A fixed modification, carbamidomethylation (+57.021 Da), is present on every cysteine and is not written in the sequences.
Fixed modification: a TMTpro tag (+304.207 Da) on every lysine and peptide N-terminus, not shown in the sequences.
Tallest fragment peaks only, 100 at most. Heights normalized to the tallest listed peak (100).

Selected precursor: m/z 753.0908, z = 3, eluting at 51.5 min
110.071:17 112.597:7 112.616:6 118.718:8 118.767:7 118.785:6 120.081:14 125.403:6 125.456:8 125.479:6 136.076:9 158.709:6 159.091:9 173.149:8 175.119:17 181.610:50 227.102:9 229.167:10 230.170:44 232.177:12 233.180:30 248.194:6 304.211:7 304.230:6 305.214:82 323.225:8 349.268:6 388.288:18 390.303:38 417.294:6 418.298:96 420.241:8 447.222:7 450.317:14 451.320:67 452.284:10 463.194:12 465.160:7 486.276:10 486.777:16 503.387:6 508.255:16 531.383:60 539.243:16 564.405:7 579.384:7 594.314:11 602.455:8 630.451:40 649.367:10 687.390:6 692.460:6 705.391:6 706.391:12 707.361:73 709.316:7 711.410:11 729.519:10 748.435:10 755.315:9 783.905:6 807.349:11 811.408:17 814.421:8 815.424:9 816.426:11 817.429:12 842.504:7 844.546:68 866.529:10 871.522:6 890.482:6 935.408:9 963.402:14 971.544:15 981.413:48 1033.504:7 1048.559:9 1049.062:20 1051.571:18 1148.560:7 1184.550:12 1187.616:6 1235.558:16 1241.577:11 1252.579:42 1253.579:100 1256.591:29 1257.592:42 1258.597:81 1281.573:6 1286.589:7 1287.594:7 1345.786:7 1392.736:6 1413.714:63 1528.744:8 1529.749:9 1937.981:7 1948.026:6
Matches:
#1 LLVVDPETDEQLQK with a sodium ion in place of a proton (+21.982 Da); the site is not settled	probable, 90%
From protein: Na(+)/H(+) exchange regulatory cofactor NHE-RF1 (NHERF1, O14745)
Position in protein: 88-101
What each peak is: 418.298 (b(1)+), 305.214 (intact tag), 707.361 (y(9)++), 844.546 (b(5)+), 451.320 (y(1)+), 1413.714 (y(9)+), 531.383 (b(2)+), 630.451 (b(3)+), 390.303 (a(1)+), 971.544 (y(5)+), 594.314 (y(7)++), 486.276 (y(5)++), 729.519 (b(4)+), 1529.749 (y(10)+ iso1), 602.455 (a(3)+), 1528.744 (y(10)+), 579.384 (y(2)+), 503.387 (a(2)+), 692.460 (y(3)+), 1187.616 (y(7)+)

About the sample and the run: This sample is of Homo sapiens origin. Sample conditions: material: Merkel cell carcinoma cells. Proteins were cut into peptides with trypsin. Mass spectrometer: Orbitrap Eclipse. Fragmentation method: HCD.